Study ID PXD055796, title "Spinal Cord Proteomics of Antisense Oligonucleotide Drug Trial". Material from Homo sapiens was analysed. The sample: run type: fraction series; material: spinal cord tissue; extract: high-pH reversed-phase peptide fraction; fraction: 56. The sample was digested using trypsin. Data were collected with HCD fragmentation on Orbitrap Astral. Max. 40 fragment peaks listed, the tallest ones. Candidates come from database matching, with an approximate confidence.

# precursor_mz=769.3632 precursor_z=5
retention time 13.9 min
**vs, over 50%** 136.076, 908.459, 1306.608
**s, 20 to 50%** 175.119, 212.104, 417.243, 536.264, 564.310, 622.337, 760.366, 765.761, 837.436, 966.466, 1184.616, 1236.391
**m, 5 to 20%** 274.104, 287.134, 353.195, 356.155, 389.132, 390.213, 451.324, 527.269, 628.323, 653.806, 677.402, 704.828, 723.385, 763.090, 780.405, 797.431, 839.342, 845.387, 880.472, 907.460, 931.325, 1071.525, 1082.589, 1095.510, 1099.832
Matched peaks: {"136.076": "imm(Y)", "175.119": "y1", "212.104": "int. PN", "274.104": "int. TDG", "287.134": "y2-NH3", "389.132": "int. DTDG", "417.243": "y3", "564.310": "y4", "622.337": "b3", "653.806": "y10 2+", "677.402": "y5", "723.385": "b4", "765.761": "precursor-H2O 5+", "780.405": "b5", "837.436": "y6", "880.472": "a6", "908.459": "b6", "966.466": "y7", "1071.525": "b7", "1095.510": "y8", "1184.616": "b8", "1306.608": "y10"}
ID: (+304.21)-STETGQYLAMDTDGLLYGSQTPNEEC(+57.02)LFLER 0.90
Modified residues: a TMTpro tag on the N-terminus and carbamidomethylation on C26; Monoisotopic mass: 3841.7987 Da; Mass error: -5.0 ppm; Intensity explained: 68%; Cleavages seen: 14 of 30; Source protein: Fibroblast growth factor 1 (FGF1, P05230); Location: 73-103; Taxon: Homo sapiens; Residues the ladder does not order: S1-E3, A9-T21, P22-N23, L29-E30